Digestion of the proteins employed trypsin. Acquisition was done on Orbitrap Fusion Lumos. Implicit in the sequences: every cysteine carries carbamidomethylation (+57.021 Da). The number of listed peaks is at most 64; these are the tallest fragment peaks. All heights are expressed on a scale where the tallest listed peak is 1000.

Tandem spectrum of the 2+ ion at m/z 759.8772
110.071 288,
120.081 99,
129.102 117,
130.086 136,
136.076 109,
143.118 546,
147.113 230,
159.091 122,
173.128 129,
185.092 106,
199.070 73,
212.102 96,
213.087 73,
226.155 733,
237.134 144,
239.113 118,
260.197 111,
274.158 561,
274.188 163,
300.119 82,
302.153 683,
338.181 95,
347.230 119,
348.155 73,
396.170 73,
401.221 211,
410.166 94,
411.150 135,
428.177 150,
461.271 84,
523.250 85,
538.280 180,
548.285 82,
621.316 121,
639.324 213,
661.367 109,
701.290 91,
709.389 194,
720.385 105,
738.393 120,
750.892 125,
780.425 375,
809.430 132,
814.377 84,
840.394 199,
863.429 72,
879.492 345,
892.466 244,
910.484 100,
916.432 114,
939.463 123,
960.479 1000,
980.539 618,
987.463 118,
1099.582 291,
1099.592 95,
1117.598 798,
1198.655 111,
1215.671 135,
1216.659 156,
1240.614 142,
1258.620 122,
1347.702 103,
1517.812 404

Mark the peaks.
147.113 y1 +K, 260.197 y2 +L, 548.285 y4 +CQ, 661.367 y5 +L, 863.429 y7 +SD, 960.479 y8 +P, 129.102 y1-H2O, 130.086 y1-NH3, 212.102 b2-H2O, 213.087 b2-NH3, 428.177 b4-H2O

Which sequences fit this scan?
QTESIPSDLCQLK, probability 0.98

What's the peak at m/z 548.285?
m/z 548.285 is y4: the last 4 residues (CQLK), charge 1+.